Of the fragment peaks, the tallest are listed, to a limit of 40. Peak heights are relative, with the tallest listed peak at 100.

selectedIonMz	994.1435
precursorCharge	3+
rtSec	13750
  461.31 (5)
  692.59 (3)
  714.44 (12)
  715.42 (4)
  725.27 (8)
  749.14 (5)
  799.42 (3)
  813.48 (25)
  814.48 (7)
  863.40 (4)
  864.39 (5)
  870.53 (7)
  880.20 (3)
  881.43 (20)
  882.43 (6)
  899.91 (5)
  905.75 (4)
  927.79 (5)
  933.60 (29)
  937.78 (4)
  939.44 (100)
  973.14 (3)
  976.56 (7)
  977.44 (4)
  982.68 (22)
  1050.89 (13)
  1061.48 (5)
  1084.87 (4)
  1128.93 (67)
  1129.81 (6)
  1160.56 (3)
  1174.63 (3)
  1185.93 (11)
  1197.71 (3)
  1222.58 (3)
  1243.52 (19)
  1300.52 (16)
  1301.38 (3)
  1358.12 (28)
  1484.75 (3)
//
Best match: (+229.16)-C(+57.02)APGVVGPTEADIDFDIIRNDNDTF
Probability: 99%
Chemical formula: C126[13C]4H199N32[15N]O45S
Theoretical neutral mass: 2979.4123 Da
Precursor error: -1.2 ppm
Matched intensity: 80%
From protein: Filamin A (Flna, A0A8I5ZV49)
Measured neutral mass: 2979.409 Da
Annotated peaks: 939.44: b24³⁺ or a8, 1128.93: b19²⁺, 1358.12: b23²⁺, 813.48: b6, 881.43: y7, 1243.52: b21²⁺, 1300.52: b22²⁺, 1050.89: b18²⁺, 714.44: b5, 1185.93: b20²⁺, 725.27: y6, 976.56: y8-H2O, 814.48: b6 13C, 870.53: b7, 882.43: y7 13C, 749.14: b13²⁺, 864.39: y7-NH3, 461.31: b2, 863.40: y7-H2O, 715.42: b5 13C, 880.20: b15²⁺, 1174.63: y21-H2O²⁺, 799.42: y13²⁺, 1197.71: b10, 1222.58: y10, 1484.75: y12, 692.59: b12²⁺

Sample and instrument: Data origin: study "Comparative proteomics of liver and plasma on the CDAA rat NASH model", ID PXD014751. Sample from Rattus norvegicus. Sample conditions: strain: Han Wistar (RjHan:WI); time: 12 weeks on diet; diet: CDAA and CSAA animals mixed in one TMT plex. Protein cleavage by trypsin. The measurements used Orbitrap Fusion Lumos as the mass spectrometer and CID for fragmentation. Fragment tolerance: 0.5 m/z.